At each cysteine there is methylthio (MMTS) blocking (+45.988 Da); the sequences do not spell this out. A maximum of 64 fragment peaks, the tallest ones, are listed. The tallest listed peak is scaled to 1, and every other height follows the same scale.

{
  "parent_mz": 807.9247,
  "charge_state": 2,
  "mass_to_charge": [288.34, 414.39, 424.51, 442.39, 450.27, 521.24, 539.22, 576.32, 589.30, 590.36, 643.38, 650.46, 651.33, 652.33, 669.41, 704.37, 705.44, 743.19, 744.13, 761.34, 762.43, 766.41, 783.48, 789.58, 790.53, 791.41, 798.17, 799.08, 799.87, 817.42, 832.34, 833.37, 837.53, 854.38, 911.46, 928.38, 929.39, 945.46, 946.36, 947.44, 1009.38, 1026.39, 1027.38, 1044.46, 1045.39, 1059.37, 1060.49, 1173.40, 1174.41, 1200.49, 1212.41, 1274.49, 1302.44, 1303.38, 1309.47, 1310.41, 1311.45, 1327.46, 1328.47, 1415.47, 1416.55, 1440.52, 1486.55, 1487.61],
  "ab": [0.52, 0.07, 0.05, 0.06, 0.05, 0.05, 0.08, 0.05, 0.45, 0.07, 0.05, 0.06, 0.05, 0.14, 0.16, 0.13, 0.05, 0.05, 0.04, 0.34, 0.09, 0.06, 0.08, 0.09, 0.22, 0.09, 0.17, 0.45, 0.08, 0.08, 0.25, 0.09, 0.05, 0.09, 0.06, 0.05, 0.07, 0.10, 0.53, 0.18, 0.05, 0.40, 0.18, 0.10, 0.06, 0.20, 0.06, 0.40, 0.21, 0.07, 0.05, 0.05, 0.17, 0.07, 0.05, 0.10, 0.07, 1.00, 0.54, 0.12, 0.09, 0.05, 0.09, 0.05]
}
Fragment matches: 288.34 y2 +IR, 589.30 y5 +SVD, 704.37 y6 +D, 761.34 y7 +G, 832.34 y8 +A, 946.36 y9 +N, 1059.37 y10 +L, 1173.40 y11 +N, 1302.44 y12 +E, 1415.47 y13 +I, 1486.55 y14 +A, 442.39 b4, 669.41 b6 +NL, 783.48 b7 +N, 854.38 b8 +A, 911.46 b9 +G, 1026.39 b10 +D, 1212.41 b12 +SV, 1327.46 b13 +D, 1440.52 b14 +I, 743.19 y7-H2O, 928.38 y9-H2O, 929.39 y9-NH3, 521.24 y10-H2O(2+), 539.22 b5-NH3, 652.33 b6-NH3, 766.41 b7-NH3, 837.53 b8-NH3, 1009.38 b10-NH3, 1309.47 b13-H2O, 1310.41 b13-NH3, 799.08 p-H2O(2+), 590.36 y5 13C, 705.44 y6 13C, 762.43 y7 13C, 833.37 y8 13C, 947.44 y9 13C, 1027.38 b10 13C, 1060.49 y10 13C, 1174.41 y11 13C, 1303.38 y12 13C, 1311.45 b13-NH3 13C, 1328.47 b13 13C, 1416.55 y13 13C, 1487.61 y14 13C
First choice: KAIENLNAGDSVDIR - almost certain
Modifications: none
Formula: C67H115N21O25
Calculated mass: 1613.8373 Da
Backbone bonds with an ion: 13 of 14
Source protein: MICOS complex subunit MIC60 (BEMITA_LOCUS7038, A0A9P0ABB7)
Location: 393-407
Taxon: Bemisia tabaci
Observed mass: 1613.835 Da
Stretches of unproven order: S11-V12

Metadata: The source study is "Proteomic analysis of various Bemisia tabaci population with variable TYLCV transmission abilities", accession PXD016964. Sample source (organism): Bemisia tabaci. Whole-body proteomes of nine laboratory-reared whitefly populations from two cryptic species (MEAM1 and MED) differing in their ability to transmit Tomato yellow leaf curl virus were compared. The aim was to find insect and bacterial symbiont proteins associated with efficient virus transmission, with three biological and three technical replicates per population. Conditions of this sample: material: whole adult insects; medium: cotton seedlings. Proteolysis was carried out with trypsin. The experiment used LTQ Orbitrap Velos as its mass spectrometer. The fragment scans are low resolution (about ±0.5 m/z).